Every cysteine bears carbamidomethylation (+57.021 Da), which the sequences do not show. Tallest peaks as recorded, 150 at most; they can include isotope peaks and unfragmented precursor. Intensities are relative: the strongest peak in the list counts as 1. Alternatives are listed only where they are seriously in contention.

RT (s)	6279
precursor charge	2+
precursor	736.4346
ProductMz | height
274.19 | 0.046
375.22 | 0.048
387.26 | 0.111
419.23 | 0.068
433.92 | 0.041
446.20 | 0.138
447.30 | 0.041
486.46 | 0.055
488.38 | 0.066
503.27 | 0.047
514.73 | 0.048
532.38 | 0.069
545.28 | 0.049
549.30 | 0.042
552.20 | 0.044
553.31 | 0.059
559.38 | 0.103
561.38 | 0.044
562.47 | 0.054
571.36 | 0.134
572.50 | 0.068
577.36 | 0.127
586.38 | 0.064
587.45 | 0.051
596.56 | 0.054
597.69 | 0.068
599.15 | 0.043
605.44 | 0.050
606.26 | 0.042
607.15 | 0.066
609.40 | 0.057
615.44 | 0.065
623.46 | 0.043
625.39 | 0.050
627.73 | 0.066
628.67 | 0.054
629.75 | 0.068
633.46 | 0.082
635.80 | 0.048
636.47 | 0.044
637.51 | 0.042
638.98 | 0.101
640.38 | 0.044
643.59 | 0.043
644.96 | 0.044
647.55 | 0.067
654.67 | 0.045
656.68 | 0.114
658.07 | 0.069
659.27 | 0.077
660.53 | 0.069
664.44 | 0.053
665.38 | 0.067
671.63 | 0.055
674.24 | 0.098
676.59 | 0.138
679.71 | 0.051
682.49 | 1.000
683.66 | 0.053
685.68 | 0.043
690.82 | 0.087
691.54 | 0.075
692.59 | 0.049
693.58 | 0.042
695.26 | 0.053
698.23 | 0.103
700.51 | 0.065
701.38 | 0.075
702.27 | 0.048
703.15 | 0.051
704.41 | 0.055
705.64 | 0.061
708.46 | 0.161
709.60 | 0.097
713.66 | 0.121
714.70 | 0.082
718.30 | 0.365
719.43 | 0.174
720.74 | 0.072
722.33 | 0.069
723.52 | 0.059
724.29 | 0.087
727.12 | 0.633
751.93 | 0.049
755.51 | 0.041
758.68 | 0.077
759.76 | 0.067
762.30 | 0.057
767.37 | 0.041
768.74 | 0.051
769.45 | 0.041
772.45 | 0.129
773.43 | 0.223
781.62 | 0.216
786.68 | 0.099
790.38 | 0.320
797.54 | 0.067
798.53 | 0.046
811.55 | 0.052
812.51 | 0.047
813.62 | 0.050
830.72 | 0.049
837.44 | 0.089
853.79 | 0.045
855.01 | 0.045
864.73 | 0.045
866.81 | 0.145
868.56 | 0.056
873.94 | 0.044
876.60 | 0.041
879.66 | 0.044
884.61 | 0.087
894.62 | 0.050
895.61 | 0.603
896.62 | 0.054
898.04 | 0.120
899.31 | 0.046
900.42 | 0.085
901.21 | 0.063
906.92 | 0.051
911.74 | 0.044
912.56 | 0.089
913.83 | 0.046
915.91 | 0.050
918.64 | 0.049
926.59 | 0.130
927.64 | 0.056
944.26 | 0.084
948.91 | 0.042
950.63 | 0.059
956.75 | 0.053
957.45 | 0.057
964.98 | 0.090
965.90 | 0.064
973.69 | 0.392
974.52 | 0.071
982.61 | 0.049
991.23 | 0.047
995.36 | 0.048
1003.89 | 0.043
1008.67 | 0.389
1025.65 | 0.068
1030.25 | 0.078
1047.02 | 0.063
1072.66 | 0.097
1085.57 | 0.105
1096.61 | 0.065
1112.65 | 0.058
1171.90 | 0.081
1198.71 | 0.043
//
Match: AAASYLNVPVVIVR [very strong]
Modified residues: none | Share of listed intensity explained: 33% | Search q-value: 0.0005 | Measured neutral mass: 1470.855 Da
Matched peaks: y2 at 274.19; y3 at 387.26; b5-H2O at 446.20; b5-H2O isotope at 447.30; a6 at 549.30; b6-H2O at 559.38; b6 at 577.36; y6-H2O at 664.44; b7-NH3 at 674.24; y6 at 682.49; y6 isotope at 683.66; precursor-H2O^2+ at 727.12; b8-H2O at 772.45; b8-NH3 at 773.43; y7 at 781.62; b8 at 790.38; y8 at 895.61; y8 isotope at 896.62; y9 at 1008.67; b11 at 1085.57; b12 at 1198.71

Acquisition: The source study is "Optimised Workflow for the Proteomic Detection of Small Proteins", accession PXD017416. This sample is of Bacillus subtilis subsp. subtilis str. 168 origin. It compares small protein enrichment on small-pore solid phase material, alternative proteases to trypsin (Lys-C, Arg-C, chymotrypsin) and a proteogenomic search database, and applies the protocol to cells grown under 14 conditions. Experimental condition: strain: 168 trp+; material: cells; extract: trypsin digest; method: LTQ Orbitrap Elite, CID. For digestion, trypsin was used. The experiment used CID for fragmentation. MS2 resolution: low (0.5 m/z tolerance).